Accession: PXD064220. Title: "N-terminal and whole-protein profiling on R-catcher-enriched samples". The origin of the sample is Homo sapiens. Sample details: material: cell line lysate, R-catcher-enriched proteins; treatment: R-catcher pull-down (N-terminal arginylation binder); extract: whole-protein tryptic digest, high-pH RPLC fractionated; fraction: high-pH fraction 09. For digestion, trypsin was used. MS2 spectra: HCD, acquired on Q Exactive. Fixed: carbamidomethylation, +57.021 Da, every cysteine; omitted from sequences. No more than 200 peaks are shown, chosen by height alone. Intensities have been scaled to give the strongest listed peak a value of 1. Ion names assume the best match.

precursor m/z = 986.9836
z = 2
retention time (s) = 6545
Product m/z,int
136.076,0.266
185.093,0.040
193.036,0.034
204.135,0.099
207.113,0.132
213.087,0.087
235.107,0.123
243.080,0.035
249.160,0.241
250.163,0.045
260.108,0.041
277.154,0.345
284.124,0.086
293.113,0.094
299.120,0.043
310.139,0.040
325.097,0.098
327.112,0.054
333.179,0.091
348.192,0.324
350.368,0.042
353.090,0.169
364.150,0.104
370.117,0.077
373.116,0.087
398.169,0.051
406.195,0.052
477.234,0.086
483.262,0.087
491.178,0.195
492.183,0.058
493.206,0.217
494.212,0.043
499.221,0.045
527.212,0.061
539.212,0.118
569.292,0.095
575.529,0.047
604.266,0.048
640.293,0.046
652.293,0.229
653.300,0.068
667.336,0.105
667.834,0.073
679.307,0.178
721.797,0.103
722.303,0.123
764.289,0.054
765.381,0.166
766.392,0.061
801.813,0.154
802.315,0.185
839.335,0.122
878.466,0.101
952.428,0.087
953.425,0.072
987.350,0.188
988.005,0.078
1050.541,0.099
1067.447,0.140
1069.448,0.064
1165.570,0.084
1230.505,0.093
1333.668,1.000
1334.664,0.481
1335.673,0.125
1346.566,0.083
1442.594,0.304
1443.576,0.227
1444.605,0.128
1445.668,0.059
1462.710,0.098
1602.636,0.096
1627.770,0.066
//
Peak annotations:
y2 310.139
y4 539.212
y5 652.293
y6 765.381
y7 878.466
y9 1050.541
y10 1165.570
y12 1333.668
y12^2 667.336
y13 1462.710
b2 277.154
b3 348.192
b5 640.293
y2-17 293.113
y13-17 1445.668
a2 249.160
internal-YA-28 207.113
internal-YA 235.107
internal-PAD 284.124
internal-AYE 364.150
internal-YAY 398.169
internal-YAYE 527.212
internal-PADTAL 569.292
imm Y 136.076
a2 iso1 250.163
y5 iso1 653.300
y12^2 iso1 667.834
y12 iso1 1334.664
y12 iso2 1335.673
Call: LYAYEPADTALLLDNM[Dioxidation]K 0.90
Mods: dioxidation on M16; Molecular formula: C88H137N19O30S; Share of listed intensity explained: 52%; Cleavages seen: 11 of 16; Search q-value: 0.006; Protein match: Anterior gradient protein 2 homolog (AGR2, O95994); Protein positions: 149-165